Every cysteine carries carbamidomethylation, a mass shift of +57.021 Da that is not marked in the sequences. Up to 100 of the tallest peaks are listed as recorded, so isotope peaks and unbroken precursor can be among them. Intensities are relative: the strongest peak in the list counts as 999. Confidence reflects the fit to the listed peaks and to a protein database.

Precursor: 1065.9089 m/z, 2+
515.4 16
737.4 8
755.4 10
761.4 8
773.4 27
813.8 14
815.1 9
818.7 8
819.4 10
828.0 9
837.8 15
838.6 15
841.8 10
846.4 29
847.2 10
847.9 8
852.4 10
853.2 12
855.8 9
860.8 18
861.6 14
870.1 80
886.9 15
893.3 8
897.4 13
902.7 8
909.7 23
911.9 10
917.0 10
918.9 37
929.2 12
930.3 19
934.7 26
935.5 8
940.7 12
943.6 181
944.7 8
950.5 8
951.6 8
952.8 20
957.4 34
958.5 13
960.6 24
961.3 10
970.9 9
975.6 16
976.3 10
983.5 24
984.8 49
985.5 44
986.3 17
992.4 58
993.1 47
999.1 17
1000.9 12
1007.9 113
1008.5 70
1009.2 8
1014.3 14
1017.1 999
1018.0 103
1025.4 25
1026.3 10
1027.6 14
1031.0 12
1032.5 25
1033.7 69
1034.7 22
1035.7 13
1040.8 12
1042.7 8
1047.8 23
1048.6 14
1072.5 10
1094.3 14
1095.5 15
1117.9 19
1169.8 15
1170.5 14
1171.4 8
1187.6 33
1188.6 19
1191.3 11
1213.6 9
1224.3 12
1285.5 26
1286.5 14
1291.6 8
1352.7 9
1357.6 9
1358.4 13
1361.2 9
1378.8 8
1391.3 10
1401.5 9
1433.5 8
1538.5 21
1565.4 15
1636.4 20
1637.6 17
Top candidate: KEEKEES[Phospho]DDDM[Oxidation]GFSLFE (confidence 0.99)
PTMs: phosphorylation on S7 and oxidation on M11 | Share of listed intensity explained: 49% | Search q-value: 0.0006 | Measured neutral mass: 2129.803 Da | Residues whose order the peaks leave open: K1-E6, S7-D10, M11-L15, F16-E17
Explained peaks:
773.4 → b6
846.4 → y7
870.1 → b15-H3PO4²⁺
918.9 → b15²⁺
943.6 → b16-H3PO4²⁺
957.4 → b8-H3PO4
958.5 → b8-H3PO4 13C
1017.1 → precursor-H3PO4²⁺
1187.6 → b10-H3PO4
1188.6 → b10-H3PO4 13C
1285.5 → b10
1286.5 → b10 13C
1538.5 → b13-H3PO4

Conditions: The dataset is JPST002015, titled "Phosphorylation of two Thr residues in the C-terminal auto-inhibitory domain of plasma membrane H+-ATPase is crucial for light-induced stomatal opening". The biological material was derived from Arabidopsis thaliana. Proteolysis was carried out with trypsin. MS instrument: LTQ Orbitrap. The fragment scans are low resolution (about ±0.5 m/z).